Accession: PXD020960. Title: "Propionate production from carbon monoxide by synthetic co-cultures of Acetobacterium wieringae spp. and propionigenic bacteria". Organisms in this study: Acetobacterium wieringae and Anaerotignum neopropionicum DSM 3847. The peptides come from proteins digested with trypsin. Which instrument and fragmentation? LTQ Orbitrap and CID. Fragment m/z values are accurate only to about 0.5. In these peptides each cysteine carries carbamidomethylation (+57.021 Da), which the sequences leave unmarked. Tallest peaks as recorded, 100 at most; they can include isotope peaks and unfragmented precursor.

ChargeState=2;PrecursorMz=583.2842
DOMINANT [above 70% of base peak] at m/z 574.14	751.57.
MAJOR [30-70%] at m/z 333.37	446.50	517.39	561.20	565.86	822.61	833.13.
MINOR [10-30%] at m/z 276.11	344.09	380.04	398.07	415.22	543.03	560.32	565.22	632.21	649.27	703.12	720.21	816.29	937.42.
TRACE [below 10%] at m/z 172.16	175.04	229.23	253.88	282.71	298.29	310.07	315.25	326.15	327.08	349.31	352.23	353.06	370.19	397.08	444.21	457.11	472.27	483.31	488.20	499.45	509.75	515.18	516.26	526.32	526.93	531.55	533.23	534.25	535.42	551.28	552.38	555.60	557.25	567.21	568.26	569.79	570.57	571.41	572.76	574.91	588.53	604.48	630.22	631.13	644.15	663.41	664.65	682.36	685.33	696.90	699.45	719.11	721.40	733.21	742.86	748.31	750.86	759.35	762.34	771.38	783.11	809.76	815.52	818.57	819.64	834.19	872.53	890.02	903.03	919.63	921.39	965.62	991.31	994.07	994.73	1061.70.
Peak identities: 175.04 y1; 276.11 y2; 333.37 y3; 446.50 y4; 517.39 y5; 588.53 y6; 751.57 y7; 822.61 y8; 937.42 y9; 172.16 b2; 229.23 b3; 344.09 b4; 415.22 b5; 649.27 b7; 720.21 b8; 315.25 y3-H2O; 326.15 b4-H2O; 327.08 b4-NH3; 397.08 b5-H2O; 398.07 b5-NH3; 560.32 b6-H2O; 561.20 b6-NH3; 632.21 b7-NH3; 815.52 b9-H2O; 816.29 b9-NH3; 574.14 p-H2O 2+; 721.40 b8 isotope
Candidate peptides:
1) NGGDAYAALGTR (0.99)
Chemical formula: C48H76N16O18
Monoisotopic mass: 1164.5523 Da
Mass error: +1.3 ppm
Bonds covered: 10 of 11
Protein match: NADH-quinone oxidoreductase subunit NuoF (FXB42_01830, A0A5D0WX77)
Location: 321-332
Precursor neutral mass: 1164.554 Da
Order taken from the database: N1-G2